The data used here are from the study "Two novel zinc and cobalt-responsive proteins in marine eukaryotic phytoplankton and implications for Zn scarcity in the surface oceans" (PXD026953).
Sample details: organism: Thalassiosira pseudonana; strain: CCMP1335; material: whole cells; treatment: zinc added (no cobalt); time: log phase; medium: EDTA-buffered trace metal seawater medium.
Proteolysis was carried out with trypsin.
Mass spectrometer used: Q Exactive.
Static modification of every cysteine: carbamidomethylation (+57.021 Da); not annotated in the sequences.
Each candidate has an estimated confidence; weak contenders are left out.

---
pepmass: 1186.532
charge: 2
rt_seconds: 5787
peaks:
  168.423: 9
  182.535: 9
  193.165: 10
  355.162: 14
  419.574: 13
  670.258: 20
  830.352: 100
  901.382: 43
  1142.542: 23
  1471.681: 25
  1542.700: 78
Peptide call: TLDEEPTKEVEAEAPAADGEEAA (confidence 0.60)
Precursor neutral mass: 2371.049 Da
Marked peaks: y9 (830.35) | y10 (901.38) | b10 (1142.54) | b13 (1471.68) | b14 (1542.70)